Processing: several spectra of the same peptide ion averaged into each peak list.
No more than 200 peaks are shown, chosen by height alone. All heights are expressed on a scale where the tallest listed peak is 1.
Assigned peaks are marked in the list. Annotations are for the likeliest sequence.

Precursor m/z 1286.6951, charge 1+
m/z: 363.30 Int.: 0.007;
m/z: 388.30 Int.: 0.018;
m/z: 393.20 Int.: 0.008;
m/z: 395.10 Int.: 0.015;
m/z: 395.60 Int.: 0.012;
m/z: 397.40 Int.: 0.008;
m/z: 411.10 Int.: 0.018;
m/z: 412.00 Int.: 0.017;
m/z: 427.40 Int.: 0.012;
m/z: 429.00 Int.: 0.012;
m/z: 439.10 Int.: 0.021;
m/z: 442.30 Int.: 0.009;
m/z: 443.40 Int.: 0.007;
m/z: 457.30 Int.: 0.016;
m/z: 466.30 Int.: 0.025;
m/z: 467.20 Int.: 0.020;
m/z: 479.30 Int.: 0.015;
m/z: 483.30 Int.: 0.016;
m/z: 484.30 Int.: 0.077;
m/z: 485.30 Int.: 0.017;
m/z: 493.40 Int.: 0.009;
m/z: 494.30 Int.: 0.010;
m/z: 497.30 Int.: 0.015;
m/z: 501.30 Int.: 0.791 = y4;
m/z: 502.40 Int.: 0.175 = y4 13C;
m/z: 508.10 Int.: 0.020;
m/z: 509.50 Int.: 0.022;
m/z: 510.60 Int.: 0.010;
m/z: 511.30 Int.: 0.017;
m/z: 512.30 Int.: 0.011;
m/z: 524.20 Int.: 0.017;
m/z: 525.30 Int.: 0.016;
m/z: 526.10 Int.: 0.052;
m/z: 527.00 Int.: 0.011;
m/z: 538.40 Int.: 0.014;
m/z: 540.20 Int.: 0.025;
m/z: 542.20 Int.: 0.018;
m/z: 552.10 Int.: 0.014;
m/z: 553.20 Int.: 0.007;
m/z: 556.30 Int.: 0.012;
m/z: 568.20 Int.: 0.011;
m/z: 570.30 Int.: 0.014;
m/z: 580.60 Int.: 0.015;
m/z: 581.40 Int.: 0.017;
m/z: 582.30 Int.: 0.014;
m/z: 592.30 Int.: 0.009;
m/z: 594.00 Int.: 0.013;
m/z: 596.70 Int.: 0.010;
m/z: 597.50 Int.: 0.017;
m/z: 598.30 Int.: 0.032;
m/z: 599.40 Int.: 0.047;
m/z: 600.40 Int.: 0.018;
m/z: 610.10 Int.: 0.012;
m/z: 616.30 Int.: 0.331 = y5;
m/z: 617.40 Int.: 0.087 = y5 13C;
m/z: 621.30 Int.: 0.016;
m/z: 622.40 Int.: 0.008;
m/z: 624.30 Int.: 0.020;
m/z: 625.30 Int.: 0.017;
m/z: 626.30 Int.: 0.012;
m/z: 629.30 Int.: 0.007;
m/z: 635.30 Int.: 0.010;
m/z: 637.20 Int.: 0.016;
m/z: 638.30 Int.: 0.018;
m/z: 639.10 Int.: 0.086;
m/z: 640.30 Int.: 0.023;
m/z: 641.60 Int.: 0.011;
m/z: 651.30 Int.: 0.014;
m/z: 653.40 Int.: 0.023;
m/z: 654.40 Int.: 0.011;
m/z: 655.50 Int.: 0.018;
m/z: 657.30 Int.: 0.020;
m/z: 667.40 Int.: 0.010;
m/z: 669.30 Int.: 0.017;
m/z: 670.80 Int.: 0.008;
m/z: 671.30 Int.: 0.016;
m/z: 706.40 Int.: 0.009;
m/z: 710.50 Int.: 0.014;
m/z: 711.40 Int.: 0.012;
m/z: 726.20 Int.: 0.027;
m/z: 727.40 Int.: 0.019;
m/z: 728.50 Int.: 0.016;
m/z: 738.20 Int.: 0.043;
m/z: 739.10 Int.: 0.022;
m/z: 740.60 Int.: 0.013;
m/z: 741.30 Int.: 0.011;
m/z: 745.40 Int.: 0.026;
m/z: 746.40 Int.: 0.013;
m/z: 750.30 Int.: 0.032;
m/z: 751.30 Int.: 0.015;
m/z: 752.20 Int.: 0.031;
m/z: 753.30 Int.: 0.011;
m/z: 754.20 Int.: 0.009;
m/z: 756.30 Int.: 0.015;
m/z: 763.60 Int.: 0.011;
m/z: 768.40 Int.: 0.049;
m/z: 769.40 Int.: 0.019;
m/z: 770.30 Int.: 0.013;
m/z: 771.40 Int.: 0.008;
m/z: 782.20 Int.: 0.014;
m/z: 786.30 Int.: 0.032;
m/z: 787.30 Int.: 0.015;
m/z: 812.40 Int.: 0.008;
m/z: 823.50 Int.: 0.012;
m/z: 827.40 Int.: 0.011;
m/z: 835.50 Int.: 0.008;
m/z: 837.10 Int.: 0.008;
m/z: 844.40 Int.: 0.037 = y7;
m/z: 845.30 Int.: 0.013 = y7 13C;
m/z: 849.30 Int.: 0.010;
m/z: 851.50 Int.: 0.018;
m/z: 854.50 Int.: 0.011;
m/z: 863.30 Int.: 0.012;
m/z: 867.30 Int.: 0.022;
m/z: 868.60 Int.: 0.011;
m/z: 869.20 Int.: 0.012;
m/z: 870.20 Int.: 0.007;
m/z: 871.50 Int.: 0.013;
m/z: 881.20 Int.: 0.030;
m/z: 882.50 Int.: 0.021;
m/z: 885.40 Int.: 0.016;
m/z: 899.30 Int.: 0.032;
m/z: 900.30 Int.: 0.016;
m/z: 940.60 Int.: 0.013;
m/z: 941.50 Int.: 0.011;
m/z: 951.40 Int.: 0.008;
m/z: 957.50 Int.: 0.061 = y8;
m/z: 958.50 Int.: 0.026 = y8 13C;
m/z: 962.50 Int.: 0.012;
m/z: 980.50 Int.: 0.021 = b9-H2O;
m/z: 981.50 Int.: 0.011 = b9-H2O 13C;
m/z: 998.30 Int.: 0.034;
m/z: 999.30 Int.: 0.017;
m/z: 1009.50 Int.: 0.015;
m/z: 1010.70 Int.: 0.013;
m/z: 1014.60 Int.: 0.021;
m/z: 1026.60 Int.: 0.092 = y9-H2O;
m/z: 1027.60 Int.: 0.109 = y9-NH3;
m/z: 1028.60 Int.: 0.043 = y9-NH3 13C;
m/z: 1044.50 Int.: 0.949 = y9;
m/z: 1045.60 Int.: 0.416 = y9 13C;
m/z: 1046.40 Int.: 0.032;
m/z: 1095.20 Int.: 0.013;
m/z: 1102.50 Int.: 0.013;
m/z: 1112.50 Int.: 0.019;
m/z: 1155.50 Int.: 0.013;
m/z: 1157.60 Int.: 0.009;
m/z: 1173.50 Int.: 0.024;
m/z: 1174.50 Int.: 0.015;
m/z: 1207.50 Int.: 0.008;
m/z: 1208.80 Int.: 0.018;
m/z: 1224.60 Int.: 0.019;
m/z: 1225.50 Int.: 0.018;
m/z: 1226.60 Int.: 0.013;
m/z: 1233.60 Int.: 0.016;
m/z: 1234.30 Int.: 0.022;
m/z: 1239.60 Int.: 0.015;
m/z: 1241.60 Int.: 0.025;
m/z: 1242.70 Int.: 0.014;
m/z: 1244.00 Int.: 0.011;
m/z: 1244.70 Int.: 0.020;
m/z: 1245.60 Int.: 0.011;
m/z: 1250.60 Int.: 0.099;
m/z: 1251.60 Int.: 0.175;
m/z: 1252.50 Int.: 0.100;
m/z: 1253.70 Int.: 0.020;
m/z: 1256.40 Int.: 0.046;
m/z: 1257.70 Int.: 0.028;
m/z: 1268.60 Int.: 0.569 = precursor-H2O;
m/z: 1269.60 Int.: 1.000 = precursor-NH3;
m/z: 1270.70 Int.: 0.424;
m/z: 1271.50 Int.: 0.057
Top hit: LESLVEDLVNR
Estimated confidence: very strong
Mods: none
Monoisotopic mass: 1285.6878 Da
Share of listed intensity explained: 58%
Protein match: Chaperone protein DnaK (dnaK, P0A6Y8)
Location: 305-315
Species: Escherichia coli

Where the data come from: The analysed material came from Escherichia coli. Fragmentation was carried out by CID. Fragment masses are of low resolution, good to about 0.5 m/z.